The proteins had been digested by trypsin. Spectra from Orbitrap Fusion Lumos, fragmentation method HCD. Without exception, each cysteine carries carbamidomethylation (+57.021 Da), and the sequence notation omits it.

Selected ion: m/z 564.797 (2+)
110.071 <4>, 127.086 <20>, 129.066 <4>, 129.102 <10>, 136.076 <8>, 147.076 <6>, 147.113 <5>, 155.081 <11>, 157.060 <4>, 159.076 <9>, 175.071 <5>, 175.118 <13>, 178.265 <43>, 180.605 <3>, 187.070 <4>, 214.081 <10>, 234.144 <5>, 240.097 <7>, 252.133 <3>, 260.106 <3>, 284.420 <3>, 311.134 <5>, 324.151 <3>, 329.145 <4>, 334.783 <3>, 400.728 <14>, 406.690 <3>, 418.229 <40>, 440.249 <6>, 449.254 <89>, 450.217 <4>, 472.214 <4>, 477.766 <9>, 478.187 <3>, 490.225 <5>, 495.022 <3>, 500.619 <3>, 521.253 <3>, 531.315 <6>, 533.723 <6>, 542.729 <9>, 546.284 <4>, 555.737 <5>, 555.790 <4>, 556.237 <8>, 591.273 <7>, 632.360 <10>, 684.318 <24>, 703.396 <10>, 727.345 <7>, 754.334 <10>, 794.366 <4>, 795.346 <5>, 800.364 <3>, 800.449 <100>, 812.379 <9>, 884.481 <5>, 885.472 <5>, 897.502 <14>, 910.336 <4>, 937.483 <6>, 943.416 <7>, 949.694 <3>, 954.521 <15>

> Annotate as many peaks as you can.
ion	m/z
y8	800.45
y9 2+	449.25
y4	418.23
internal-GP-CO	127.09
y10	954.52
y9	897.50
y8 2+	400.73
internal-GP	155.08
y7	703.40
b3-H2O	214.08
y6	632.36
y1-H2O	129.10
y10 2+	477.77
y9-H2O 2+	440.25
y5	531.32
a2	147.08
y2	234.14
b4-H2O	311.13
y1	147.11
b2	175.07
parent-H2O 2+	555.79
b2-H2O	157.06
b4	329.15
internal-GPP	252.13

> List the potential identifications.
SSGPPATLPSSK, 99%
Probable second peptide in the scan: DAMQYASESK (2+), giving b2 187.07, y4 450.22, y5 521.25, y6 684.32, y7 812.38, y8 943.42